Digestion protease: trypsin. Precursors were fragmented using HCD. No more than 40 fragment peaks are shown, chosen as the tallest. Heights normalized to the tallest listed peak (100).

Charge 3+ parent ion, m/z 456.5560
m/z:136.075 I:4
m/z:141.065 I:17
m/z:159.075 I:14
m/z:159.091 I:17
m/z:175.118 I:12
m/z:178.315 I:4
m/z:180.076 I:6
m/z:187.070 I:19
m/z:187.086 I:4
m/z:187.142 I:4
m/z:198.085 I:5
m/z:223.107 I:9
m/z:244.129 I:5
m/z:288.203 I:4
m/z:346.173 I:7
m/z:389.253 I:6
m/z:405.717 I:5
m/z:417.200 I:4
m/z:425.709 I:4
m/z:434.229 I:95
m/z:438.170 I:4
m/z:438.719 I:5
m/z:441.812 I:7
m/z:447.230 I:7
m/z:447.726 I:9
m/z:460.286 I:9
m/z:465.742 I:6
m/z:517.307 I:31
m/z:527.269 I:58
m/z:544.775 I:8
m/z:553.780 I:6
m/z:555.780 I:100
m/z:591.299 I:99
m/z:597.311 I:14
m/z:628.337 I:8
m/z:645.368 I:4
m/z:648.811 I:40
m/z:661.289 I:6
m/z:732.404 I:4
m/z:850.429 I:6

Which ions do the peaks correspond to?
159.075 -> a2 | 159.091 -> imm W | 175.118 -> y1 | 187.070 -> b2 | 405.717 -> y8 2+ | 434.229 -> y9 2+ | 527.269 -> y10 2+ | 555.780 -> y11 2+ | 591.299 -> y12 2+ | 597.311 -> y6 | 648.811 -> y13 2+ | 850.429 -> y9-NH3

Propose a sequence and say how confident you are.
ADAGWGGRPGGNPR
Chance of being right: 99%
Next best: nothing close

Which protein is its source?
BY PROTMAP: gi|472580369|gb|EMS18176.1| single-stranded DNA binding protein [Rhodosporidium toruloides NP11] gi|647402897|emb|CDR49083.1| RHTO0S23e00276g1_1 [Rhodosporidium toruloides] (FGENESH: predicted gene_5.184, A0A0K3CD13, Rhodotorula toruloides), residues 514 to 527; the same sequence is also encoded elsewhere (other genes: 2).

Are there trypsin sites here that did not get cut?
Zero missed sites.